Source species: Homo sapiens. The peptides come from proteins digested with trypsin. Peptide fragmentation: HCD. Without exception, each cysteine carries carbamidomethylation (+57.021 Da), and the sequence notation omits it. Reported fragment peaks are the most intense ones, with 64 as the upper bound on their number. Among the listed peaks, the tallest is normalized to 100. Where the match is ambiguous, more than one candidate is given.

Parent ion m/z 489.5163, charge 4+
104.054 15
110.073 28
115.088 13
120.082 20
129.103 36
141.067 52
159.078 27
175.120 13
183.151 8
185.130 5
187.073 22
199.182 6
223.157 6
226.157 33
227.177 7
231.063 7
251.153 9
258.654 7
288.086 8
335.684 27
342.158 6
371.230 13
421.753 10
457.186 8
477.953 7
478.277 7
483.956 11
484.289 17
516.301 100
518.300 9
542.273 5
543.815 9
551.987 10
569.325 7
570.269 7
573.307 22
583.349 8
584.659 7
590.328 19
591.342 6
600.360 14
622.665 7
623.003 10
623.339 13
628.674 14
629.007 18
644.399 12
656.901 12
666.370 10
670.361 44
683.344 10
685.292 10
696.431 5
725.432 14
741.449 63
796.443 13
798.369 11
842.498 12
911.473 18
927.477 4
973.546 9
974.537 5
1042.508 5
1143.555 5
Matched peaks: 175.120 -> y(1), 516.301 -> y(4), 258.654 -> y(4)²⁺, 644.399 -> y(5), 741.449 -> y(6), 371.230 -> y(6)²⁺, 842.498 -> y(7), 421.753 -> y(7)²⁺, 973.546 -> y(8), 543.815 -> y(9)²⁺, 600.360 -> y(10)²⁺, 656.901 -> y(11)²⁺, 725.432 -> y(12)²⁺, 483.956 -> y(12)³⁺, 551.987 -> y(14)³⁺, 590.328 -> y(15)³⁺, 628.674 -> y(16)³⁺, 187.073 -> b(2), 159.078 -> a(2), 199.182 -> LL-CO internal, 223.157 -> HL-CO internal, 226.157 -> PK internal, 227.177 -> LL internal, 231.063 -> DD internal, 251.153 -> HL internal, 288.086 -> DDG internal, 342.158 -> GFH internal, 457.186 -> DGFH internal, 104.054 -> immonium M, 110.073 -> immonium H, 120.082 -> immonium F, 484.289 -> y(12)³⁺ iso1, 629.007 -> y(16)³⁺ iso1
Call: ADDGFHLLLMTPKPMIR [high]
Mods: none | Theoretical neutral mass: 1954.0169 Da | Taxon: Homo sapiens | Stretches of unproven order: G4-F5, P14-I16